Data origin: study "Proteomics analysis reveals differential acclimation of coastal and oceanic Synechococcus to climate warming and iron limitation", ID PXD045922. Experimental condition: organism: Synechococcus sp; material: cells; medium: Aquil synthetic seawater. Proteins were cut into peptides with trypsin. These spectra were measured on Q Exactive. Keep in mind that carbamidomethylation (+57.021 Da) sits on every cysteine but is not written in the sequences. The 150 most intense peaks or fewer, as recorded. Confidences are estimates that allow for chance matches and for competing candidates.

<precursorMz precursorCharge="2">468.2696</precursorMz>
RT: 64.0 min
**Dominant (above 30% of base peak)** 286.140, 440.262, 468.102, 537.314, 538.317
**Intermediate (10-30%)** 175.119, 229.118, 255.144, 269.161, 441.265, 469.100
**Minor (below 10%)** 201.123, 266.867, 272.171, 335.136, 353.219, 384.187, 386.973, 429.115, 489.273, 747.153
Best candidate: LDGIPPAPR (very high)
Formula: C42H70N12O12 | Error: +1.1 ppm | Intensity explained: 73% | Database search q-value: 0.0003
Matched peaks: 537.314 -> y5 | 440.262 -> y4 | 286.140 -> b3 | 538.317 -> y5 iso1 | 175.119 -> y1 | 269.161 -> y5^2+ | 441.265 -> y4 iso1 | 255.144 -> y2-NH3 | 229.118 -> b2 | 201.123 -> a2 | 272.171 -> y2